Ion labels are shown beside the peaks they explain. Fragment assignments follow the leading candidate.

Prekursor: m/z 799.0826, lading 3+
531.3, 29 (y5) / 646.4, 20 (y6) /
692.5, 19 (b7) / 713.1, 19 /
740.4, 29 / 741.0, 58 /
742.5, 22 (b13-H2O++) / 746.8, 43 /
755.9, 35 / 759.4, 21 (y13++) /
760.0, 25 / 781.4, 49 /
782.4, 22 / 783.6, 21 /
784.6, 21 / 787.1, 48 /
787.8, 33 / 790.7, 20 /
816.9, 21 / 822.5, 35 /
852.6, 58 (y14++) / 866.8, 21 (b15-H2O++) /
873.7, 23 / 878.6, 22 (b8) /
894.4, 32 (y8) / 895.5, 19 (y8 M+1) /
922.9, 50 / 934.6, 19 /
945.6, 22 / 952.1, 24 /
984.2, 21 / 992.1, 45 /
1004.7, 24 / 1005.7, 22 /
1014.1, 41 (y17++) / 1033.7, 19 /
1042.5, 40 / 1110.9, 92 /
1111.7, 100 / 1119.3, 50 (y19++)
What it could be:
1. GTPLPIIWIAEYFTFDGEGIR - 90%
Intensity explained: 27% | Backbone bonds with an ion: 7 of 20 | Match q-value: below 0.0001 | Observed mass: 2394.226 Da | Order not fixed by the main ion series: G1-T2, P3-L4, P5-I7, I9-F13, T14-F15, G17-R21

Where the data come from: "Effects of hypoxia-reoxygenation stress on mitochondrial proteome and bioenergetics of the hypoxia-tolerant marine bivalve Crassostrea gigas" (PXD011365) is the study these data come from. Sample from Magallana gigas. Experimental condition: material: gill mitochondria; extract: phosphoprotein-enriched mitochondrial proteins. The sample was digested using trypsin. Fragment masses are of low resolution, good to about 0.5 m/z.